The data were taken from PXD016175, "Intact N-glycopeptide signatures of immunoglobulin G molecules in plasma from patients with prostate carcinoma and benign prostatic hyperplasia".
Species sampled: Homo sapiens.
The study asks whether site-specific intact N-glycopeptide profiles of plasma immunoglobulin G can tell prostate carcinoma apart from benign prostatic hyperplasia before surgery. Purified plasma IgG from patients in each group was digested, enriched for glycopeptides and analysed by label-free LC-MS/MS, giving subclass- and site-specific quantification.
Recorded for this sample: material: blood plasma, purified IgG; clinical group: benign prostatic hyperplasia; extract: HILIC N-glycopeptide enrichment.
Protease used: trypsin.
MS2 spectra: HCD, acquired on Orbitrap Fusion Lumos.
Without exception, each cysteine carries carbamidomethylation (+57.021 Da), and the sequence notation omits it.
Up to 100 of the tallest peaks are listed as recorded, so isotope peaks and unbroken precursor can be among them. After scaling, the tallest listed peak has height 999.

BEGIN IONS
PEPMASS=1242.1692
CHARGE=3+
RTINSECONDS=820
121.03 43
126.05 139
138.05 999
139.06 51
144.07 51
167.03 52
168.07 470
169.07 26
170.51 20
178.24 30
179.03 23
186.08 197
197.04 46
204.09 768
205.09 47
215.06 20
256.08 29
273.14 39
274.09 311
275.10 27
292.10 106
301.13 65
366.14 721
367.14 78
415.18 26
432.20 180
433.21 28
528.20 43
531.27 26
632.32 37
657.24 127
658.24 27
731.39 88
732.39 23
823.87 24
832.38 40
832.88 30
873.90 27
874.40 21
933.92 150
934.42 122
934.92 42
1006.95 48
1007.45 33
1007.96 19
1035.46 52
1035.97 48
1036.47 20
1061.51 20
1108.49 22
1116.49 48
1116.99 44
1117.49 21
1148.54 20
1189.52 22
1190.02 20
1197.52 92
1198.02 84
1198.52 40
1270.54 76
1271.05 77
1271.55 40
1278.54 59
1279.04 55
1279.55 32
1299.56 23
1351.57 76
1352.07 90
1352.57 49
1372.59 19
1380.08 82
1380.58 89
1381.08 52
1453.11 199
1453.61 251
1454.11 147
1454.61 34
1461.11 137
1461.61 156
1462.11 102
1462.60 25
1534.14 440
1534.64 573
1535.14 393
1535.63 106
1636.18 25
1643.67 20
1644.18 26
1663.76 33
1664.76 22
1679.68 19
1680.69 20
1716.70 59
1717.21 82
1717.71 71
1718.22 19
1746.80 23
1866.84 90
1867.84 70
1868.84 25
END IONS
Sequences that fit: {"HYTN[Glycan:HexNAc4Hex5Fuc1NeuAc1]SSQDVTVPCR isolated at M+1": "90%"}
Modifications: an N-glycan of composition HexNAc4Hex5Fuc1NeuAc1 on N4
Molecular formula: C147H235N27O82S
Calculated monoisotopic mass: 3722.4770 Da
Intensity explained: 59%
Bond coverage: 7 of 13
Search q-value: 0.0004
Residues whose order the peaks leave open: H1-Y2, T3-N4, S6-D8, P12-R14
Annotated peaks: 138.05 = HexNAc fragment | 139.06 = HexNAc fragment 13C | 144.07 = HexNAc fragment | 168.07 = HexNAc-2H2O | 169.07 = HexNAc-2H2O 13C | 186.08 = HexNAc-H2O | 204.09 = HexNAc | 205.09 = HexNAc 13C | 273.14 = a2 | 274.09 = NeuAc-H2O | 275.10 = NeuAc-H2O 13C | 292.10 = NeuAc | 301.13 = b2 | 366.14 = HexHexNAc | 367.14 = HexHexNAc 13C | 415.18 = y3-NH3 | 432.20 = y3 | 433.21 = y3 13C | 528.20 = Hex2HexNAc | 531.27 = y4 | 632.32 = y5 | 657.24 = HexHexNAcNeuAc | 658.24 = HexHexNAcNeuAc 13C | 731.39 = y6 | 732.39 = y6 13C | 832.38 = Y0^2+ | 832.88 = Y0^2+ 13C | 933.92 = Y1^2+ | 934.42 = Y1^2+ 13C | 934.92 = Y1^2+ 13C2 | 1006.95 = Y1+Fuc^2+ | 1007.45 = Y1+Fuc^2+ 13C | 1007.96 = Y1+Fuc^2+ 13C2 | 1035.46 = Y2^2+ | 1035.97 = Y2^2+ 13C | 1036.47 = Y2^2+ 13C2 | 1061.51 = y9 | 1108.49 = Y2+Fuc^2+ | 1116.49 = Y3^2+ | 1116.99 = Y3^2+ 13C | 1117.49 = Y3^2+ 13C2 | 1148.54 = y10 | 1197.52 = Y4^2+ | 1198.02 = Y4^2+ 13C | 1198.52 = Y4^2+ 13C2 | 1278.54 = Y5^2+ | 1279.04 = Y5^2+ 13C | 1279.55 = Y5^2+ 13C2 | 1663.76 = Y0 | 1664.76 = Y0 13C | 1866.84 = Y1 | 1867.84 = Y1 13C | 1868.84 = Y1 13C2